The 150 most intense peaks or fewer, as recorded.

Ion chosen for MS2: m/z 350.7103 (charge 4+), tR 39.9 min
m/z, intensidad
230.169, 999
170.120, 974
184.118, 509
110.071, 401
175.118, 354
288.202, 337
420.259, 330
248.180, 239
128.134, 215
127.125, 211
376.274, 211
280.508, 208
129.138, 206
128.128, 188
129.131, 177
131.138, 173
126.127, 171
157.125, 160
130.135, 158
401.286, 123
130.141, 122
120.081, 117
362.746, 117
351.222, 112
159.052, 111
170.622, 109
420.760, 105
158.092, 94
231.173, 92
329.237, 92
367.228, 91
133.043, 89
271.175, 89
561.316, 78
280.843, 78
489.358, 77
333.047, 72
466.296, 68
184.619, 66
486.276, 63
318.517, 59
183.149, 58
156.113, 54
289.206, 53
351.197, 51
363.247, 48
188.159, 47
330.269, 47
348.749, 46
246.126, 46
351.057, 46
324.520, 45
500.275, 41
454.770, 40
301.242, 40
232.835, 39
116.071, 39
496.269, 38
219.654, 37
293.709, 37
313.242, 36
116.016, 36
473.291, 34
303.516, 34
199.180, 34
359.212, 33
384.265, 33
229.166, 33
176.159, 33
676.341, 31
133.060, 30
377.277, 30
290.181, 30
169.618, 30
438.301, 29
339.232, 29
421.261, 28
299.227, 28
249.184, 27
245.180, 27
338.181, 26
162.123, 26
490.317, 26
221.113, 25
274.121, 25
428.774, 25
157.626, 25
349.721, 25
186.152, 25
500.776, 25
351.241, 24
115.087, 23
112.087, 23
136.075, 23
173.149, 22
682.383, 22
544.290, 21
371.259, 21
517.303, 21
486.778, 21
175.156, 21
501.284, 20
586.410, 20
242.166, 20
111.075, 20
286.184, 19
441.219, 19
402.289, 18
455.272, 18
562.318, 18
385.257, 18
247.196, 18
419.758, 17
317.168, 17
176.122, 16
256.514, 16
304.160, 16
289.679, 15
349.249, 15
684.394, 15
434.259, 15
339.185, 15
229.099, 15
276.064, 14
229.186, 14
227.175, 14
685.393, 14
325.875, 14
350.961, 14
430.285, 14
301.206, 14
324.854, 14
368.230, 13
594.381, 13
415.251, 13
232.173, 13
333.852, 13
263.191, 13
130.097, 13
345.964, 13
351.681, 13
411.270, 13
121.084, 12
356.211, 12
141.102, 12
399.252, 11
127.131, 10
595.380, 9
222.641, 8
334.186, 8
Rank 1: (+229.16)-HK(+229.16)DC(+57.02)LLR [near certain]
Modifications: a TMT 6/10/11-plex tag on the N-terminus, a TMT 6/10/11-plex tag on K2 and carbamidomethylation on C4
Calculated mass: 1398.8171 Da
Precursor error: -3.6 ppm
From protein: DNA ligase 3 (Lig3, P97386)
Location: 260-266
Order not fixed by the main ion series: none
Explained peaks: 230.169 = whole tag, 184.118 = b1(2+), 110.071 = imm H, 175.118 = y1, 288.202 = y2, 420.259 = b3(2+), 128.134 = reporter, 127.125 = reporter, 280.508 = b3(3+), 129.138 = reporter, 128.128 = reporter, 129.131 = reporter, 131.138 = reporter, 126.127 = reporter, 130.135 = reporter, 401.286 = y3, 130.141 = reporter, 362.746 = b2(2+), 420.760 = b3(2+)+i, 158.092 = y1-NH3, 231.173 = whole tag+i, 367.228 = b1, 133.043 = imm C(cam), 271.175 = y2-NH3, 561.316 = y4, 280.843 = b3(3+)+i, 184.619 = b1(2+)+i, 289.206 = y2+i, 363.247 = b2(2+)+i, 500.275 = b4(2+), 676.341 = y5, 339.232 = a1, 421.261 = b3(2+)+2i, 500.776 = b4(2+)+i, 112.087 = imm R-NH3, 544.290 = y4-NH3, 517.303 = y6(2+), 242.166 = b2(3+), 111.075 = imm H+i, 402.289 = y3+i, 562.318 = y4+i, 176.122 = y1+i, 368.230 = b1+i, 333.852 = b4(3+), 127.131 = reporter, 334.186 = b4(3+)+i

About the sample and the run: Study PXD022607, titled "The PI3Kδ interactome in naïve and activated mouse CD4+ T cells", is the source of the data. Sample source (organism): Mus musculus. Sample conditions: material: CD4+ T cell blasts; extract: streptavidin affinity purification; mixed: p110δ-AviTag vs control pull-down, unstimulated vs TCR-stimulated. Proteins were subjected to digestion with trypsin. Measured on Q Exactive Plus (HCD).